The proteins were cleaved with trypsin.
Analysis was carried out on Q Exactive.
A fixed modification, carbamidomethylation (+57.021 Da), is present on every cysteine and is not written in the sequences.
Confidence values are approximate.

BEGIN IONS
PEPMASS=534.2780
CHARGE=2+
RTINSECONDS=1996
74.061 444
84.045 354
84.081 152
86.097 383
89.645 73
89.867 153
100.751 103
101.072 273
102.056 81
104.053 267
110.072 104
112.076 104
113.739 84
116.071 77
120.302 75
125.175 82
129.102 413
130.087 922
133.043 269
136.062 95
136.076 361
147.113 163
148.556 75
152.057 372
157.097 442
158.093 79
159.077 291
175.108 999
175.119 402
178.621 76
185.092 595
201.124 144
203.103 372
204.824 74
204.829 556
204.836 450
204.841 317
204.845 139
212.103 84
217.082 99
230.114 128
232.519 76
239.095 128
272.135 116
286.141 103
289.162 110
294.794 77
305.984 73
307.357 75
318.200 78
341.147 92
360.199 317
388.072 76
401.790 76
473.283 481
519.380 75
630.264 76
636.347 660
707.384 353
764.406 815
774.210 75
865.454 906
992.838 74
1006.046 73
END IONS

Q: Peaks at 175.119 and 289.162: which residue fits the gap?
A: With a residue mass of 114.043, asparagine (N) matches the gap of 114.043.

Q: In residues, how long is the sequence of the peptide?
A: Its length is 10 residues.

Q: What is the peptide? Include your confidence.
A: TTTGAYIANR (very strong, 99%)

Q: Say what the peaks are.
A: 175.108: a2, 865.454: y8, 764.406: y7, 636.347: y5, 185.092: b2-H2O, 473.283: y4, 74.061: a1, 175.119: y1, 86.097: immonium L/I, 203.103: b2, 136.076: immonium Y, 707.384: y6, 360.199: y3, 159.077: int TG, 230.114: int TGA, 272.135: y2-NH3, 289.162: y2, 286.141: b3-H2O, 212.103: int TGA-H2O, 158.093: y1-NH3

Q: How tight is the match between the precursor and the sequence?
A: The mass error is +0.7 ppm, as the calculated m/z is 534.2776.

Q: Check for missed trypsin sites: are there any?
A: No.

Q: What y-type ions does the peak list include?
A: y1, y2, y3, y4, y5, y6, y7 and y8.